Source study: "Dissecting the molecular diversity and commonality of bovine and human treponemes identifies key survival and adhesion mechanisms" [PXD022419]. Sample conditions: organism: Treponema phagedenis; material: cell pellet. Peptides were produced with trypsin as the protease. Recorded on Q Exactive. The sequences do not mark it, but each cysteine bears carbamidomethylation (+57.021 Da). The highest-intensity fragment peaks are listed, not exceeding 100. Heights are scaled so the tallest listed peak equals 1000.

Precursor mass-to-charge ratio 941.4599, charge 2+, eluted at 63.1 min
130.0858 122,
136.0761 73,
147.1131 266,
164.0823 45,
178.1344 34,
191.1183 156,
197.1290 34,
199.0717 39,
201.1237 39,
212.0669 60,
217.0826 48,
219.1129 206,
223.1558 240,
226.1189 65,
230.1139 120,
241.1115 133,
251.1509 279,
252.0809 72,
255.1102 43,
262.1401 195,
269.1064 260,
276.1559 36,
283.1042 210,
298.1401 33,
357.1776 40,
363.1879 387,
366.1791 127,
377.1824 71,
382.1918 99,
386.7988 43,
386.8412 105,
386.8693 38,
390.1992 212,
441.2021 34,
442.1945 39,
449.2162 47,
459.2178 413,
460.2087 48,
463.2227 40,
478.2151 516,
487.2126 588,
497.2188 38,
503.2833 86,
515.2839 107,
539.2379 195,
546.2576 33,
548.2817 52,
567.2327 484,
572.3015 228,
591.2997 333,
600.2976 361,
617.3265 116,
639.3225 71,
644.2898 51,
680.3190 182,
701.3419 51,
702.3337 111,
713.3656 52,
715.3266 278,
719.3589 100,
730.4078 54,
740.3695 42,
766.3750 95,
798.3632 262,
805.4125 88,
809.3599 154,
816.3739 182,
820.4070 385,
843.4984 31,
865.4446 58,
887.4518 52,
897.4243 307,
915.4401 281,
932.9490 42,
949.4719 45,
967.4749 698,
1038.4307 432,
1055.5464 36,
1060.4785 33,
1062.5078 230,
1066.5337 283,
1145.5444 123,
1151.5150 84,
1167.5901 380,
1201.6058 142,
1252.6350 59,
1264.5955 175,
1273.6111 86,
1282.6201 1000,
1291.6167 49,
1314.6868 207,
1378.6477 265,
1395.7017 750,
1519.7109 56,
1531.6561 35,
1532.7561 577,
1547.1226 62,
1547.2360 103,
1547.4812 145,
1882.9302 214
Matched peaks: 130.0858: y1-NH3, 147.1131: y1, 191.1183: a2, 199.0717: internal DT-H2O, 201.1237: internal TV, 217.0826: internal DT, 219.1129: b2, 223.1558: internal HL-CO, 230.1139: internal TQ, 241.1115: internal MH-CO, 251.1509: internal HL, 262.1401: y2, 269.1064: internal MH, 357.1776: internal QID, 363.1879: y3, 366.1791: internal HLD, 377.1824: internal FTQ, 382.1918: internal MHL, 449.2162: b8-H2O^2, 459.2178: a4, 460.2087: y4-H2O, 463.2227: internal DTVF, 478.2151: y4, 487.2126: b4, 497.2188: internal MHLD, 572.3015: a5, 591.2997: y5, 600.2976: b5, 701.3419: y6-H2O, 702.3337: y6-NH3, 715.3266: b6, 719.3589: y6, 798.3632: b7-H2O, 816.3739: b7, 820.4070: y7, 887.4518: a8, 897.4243: b8-H2O, 915.4401: b8, 932.9490: p-NH3^2, 949.4719: y8-H2O, 967.4749: y8, 1062.5078: b9, 1066.5337: y9, 1145.5444: b10-H2O, 1167.5901: y10, 1273.6111: b11-H2O, 1282.6201: y11, 1291.6167: b11, 1395.7017: y12, 1532.7561: y13
Peptide: AFMHLDTVFTQIDTDK
How sure: 99%
Mods: none; Elemental formula: C84H128N20O27S; Theoretical neutral mass: 1880.8978 Da; Share of listed intensity explained: 69%; Bond coverage: 14 of 15; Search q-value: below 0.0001; Stretches of unproven order: A1-F2